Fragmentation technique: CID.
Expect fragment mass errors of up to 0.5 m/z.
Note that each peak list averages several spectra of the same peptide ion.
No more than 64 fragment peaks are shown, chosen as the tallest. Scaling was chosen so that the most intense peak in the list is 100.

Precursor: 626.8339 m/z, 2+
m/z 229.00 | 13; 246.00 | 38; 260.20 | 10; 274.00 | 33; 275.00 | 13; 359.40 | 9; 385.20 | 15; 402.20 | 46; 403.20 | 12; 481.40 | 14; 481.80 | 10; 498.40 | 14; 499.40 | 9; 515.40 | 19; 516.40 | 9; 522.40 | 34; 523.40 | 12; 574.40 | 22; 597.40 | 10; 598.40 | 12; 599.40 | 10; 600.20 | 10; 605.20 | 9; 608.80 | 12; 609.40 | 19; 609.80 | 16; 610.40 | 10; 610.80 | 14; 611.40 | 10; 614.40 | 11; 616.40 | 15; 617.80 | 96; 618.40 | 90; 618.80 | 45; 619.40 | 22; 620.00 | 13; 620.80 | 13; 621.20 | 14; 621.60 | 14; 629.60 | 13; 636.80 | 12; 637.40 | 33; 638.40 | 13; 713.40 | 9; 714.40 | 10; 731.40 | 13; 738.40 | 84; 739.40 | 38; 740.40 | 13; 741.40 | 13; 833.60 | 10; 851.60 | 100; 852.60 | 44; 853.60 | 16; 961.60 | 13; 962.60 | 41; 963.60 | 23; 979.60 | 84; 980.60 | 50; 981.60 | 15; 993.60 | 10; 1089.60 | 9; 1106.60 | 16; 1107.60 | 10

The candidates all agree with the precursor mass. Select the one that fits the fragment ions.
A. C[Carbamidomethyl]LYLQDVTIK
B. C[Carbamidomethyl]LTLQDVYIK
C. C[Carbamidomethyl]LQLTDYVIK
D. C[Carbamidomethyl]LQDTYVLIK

C[Carbamidomethyl]LQLTDYVIK, candidate C. Compare the matched b and y ions: 5 for A, 9 for B, 14 for C and 8 for D.

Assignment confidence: high
Marked peaks:
  260.20 y2
  359.40 y3
  522.40 y4
  637.40 y5
  738.40 y6
  851.60 y7
  979.60 y8
  402.20 b3
  515.40 b4
  616.40 b5
  731.40 b6
  993.60 b8
  1106.60 b9
  961.60 y8-H2O
  962.60 y8-NH3
  385.20 b3-NH3
  598.40 b5-H2O
  713.40 b6-H2O
  714.40 b6-NH3
  1089.60 b9-NH3
  617.80 parent-H2O++
  403.20 b3 isotope
  523.40 y4 isotope
  638.40 y5 isotope
  739.40 y6 isotope
  852.60 y7 isotope
  963.60 y8-NH3 isotope
  980.60 y8 isotope
  1107.60 b9 isotope